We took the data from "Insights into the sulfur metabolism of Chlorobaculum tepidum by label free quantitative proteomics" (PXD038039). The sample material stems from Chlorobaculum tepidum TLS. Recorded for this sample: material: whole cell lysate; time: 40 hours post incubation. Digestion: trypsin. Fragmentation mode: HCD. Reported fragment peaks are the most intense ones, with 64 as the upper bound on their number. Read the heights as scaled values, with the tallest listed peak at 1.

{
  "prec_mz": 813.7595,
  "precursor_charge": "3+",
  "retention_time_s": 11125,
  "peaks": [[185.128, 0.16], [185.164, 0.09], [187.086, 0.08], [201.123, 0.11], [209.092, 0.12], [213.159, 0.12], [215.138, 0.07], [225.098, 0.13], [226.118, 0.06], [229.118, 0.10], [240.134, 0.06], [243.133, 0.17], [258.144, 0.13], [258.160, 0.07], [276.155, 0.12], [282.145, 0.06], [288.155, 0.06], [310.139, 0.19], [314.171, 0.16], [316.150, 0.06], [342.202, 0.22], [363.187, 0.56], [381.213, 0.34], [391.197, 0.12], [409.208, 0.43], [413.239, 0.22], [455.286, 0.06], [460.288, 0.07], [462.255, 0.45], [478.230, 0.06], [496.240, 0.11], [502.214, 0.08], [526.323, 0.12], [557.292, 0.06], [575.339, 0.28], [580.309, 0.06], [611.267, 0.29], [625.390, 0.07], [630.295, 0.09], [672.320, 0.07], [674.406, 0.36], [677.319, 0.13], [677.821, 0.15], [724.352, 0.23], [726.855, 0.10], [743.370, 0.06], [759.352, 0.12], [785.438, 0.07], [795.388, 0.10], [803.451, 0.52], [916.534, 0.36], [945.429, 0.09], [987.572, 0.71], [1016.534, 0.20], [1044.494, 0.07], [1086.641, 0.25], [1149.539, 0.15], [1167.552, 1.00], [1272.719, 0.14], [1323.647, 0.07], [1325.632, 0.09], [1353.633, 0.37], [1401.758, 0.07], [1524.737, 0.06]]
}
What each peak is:
276.155 y2
363.187 y3
462.255 y4
575.339 y5
674.406 y6
803.451 y7
916.534 y8
987.572 y9
1086.641 y10
1272.719 y11
1401.758 y12
209.092 b2
310.139 b3
409.208 b4
496.240 b5
611.267 b6
724.352 b7
795.388 b8
1167.552 b11
1353.633 b12
677.319 b12++
726.855 b13++
258.144 y2-H2O
785.438 y7-H2O
391.197 b4-H2O
478.230 b5-H2O
1149.539 b11-H2O
282.145 a3
381.213 a4
1325.632 a12
185.128 internal LA
185.164 internal VI-CO
201.123 internal TV
213.159 internal VI
215.138 internal LE-CO
229.118 internal DL
243.133 internal LE
288.155 internal TVS
314.171 internal ALE
316.150 internal SDL
342.202 internal LEV
413.239 internal VALE
455.286 internal LEVI
677.821 b12++ M+1
ID: [-17.0265]-QPTVSDLADKEWVALEVIVSEK, 0.99
Mods: cyclisation to pyroglutamate on the N-terminus
Molecular formula: C110H175N25O37
Precursor mass error: -0.6 ppm
Bonds covered: 18 of 21
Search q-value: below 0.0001
Protein: ATP phosphoribosyltransferase (hisG, Q8KB10)
Taxon: Chlorobaculum tepidum
Observed mass: 2438.257 Da
Order taken from the database: Q1-P2, D9-K10, E21-K22